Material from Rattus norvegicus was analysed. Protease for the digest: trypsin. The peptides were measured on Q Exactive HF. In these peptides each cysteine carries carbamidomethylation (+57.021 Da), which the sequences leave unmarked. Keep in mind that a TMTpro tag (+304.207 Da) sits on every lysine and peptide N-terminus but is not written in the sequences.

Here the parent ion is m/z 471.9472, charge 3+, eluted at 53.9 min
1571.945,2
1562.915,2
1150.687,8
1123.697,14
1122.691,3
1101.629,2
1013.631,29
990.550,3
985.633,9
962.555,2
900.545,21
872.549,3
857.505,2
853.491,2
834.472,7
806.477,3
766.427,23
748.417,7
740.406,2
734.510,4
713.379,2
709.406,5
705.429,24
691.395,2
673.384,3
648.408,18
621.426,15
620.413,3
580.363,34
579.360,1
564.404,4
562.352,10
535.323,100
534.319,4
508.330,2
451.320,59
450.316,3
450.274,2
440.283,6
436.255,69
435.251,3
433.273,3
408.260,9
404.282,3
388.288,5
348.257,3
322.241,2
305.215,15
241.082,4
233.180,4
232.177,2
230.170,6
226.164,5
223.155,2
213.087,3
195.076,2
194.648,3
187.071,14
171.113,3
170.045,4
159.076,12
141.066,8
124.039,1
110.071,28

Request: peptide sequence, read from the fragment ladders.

From precursor m/z 471.9472 and charge 3+, the neutral mass comes to 1412.820 Da.

y series, read from the C-terminus, starting from water plus a proton (19.018):
y1 451.320: +432.302 = K(+304.21)
y2 580.363: +129.043 = E
y3 709.406: +129.043 = E
y4 766.427: +57.021 = G
Taking the last y ion from MH+ leaves 647.40 = unidentified residues

Series: b; read from: N-terminus; start: a proton (1.007):
b1 436.255: +435.248 = M with the terminal +304.21
b2 535.323: +99.068 = V
b3 648.408: +113.085 = L/I
b4 705.429: +57.021 = G
b5 834.472: +129.043 = E
Whole peptide (MH+, less water) minus the last b ion: 561.34 = a gap, perhaps E + K(+304.21)

Peptide: MVIGEEK | calculated mass: 1412.819 Da. The masses do not tell L from I, so that choice is not read from the ladders.

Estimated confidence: almost certain, 98%
Peaks accounted for:
  159.076 int(GE-CO)
  171.113 int(IG)
  187.071 int(GE)
  226.164 y1++
  305.215 cleaved tag
  408.260 a1
  436.255 b1
  451.320 y1
  535.323 b2
  562.352 y2-H2O
  580.363 y2
  620.413 a3
  648.408 b3
  691.395 y3-H2O
  705.429 b4
  709.406 y3
  748.417 y4-H2O
  766.427 y4
  806.477 a5
  834.472 b5